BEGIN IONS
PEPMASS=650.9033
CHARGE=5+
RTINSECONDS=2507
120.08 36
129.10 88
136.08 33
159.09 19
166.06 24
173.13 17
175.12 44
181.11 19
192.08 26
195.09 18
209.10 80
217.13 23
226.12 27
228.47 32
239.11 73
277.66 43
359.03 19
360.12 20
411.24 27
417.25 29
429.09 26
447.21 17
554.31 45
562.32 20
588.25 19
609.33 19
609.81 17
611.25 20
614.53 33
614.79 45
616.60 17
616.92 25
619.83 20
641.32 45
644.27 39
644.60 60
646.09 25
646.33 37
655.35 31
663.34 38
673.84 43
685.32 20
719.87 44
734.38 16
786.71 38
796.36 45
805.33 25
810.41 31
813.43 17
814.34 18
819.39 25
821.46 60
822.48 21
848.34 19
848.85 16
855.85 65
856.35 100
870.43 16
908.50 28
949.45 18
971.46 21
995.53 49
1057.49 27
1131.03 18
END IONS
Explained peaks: b2 = 209.10; y7 = 821.46; y9 = 995.53; b7 = 796.36; y4 = 554.31; y13(2+) = 719.87; y1 = 175.12; y4(2+) = 277.66; y22(3+) = 786.71; immonium F = 120.08; y12(2+) = 655.35; y3 = 417.25; y8 = 908.50; y7(2+) = 411.24; y20(2+) = 1057.49; internal QP = 226.12; b15-NH3(2+) = 805.33; y18(2+) = 971.46; y10(2+) = 562.32; y11(2+) = 619.83; a2 = 181.11; y21(2+) = 1131.03; b8(2+) = 447.21; y16(2+) = 870.43
Peptide: AHSEKDQPPFGDSDDSVEADKSSPGIHLER 99%
Calculated monoisotopic mass: 3249.4810 Da
Precursor mass error: -0.3 ppm
Share of listed intensity explained: 39%
Bond coverage: 17 of 29
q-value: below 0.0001
Protein: Mediator of DNA damage checkpoint protein 1 (MDC1, Q14676)
Organism: Homo sapiens
Stretches of unproven order: A1-H2, S3-Q7, G11-D12, S13-D14, D15-V17, P24-I26, L28-E29

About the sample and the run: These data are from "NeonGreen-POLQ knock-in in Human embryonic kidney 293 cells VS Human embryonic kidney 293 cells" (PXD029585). The biological source of the sample is Homo sapiens. Recorded for this sample: strain: HEK-293T; material: nuclear extract; extract: mNeonGreen-Trap immunoprecipitation. Protein digestion was performed with trypsin. MS2 spectra: HCD, acquired on Orbitrap Exploris 480.